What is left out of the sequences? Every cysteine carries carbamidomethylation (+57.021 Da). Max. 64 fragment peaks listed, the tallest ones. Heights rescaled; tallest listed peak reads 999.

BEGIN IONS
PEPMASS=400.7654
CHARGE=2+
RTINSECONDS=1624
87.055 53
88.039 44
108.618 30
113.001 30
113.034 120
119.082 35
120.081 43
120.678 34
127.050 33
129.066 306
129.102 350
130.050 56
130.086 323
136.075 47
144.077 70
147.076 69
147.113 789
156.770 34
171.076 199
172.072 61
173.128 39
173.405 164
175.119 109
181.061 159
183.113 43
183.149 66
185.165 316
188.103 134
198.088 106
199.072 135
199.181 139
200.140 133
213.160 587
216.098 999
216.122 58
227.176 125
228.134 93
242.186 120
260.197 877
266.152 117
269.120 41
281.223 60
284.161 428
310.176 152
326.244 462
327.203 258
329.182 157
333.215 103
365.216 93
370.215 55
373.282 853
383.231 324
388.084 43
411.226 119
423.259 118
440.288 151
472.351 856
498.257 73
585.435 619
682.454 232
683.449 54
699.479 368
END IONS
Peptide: TNIVLLK (prob. 99%)
PTMs: none | Intensity explained: 73% | Bonds covered: 6 of 6 | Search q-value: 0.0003 | Protein: L-allo-threonine aldolase (ltaA, A0A0D8FWA9) | Species: Ferrimicrobium acidiphilum | Order not fixed by the main ion series: none
Peak assignments: 216.098 -> b2, 260.197 -> y2, 472.351 -> y4, 373.282 -> y3, 147.113 -> y1, 585.435 -> y5, 213.160 -> internal IV, 326.244 -> internal IVL, 699.479 -> y6, 129.102 -> y1-H2O, 130.086 -> y1-NH3, 185.165 -> internal IV-CO, 327.203 -> internal NIV, 682.454 -> y6-NH3, 329.182 -> b3, 440.288 -> internal NIVL, 199.181 -> internal LL-CO, 199.072 -> b2-NH3, 188.103 -> a2, 200.140 -> internal NI-CO, 227.176 -> internal LL, 242.186 -> y2-H2O, 411.226 -> b4-NH3, 198.088 -> b2-H2O, 228.134 -> internal NI, 87.055 -> imm N

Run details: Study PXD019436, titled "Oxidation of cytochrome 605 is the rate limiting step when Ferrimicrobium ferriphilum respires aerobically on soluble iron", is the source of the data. The sample was sourced from Ferrimicrobium acidiphilum DSM 19497. Sample details: strain: DSM 19497; material: cells. The digest was prepared with trypsin. Acquired on Orbitrap Fusion with HCD.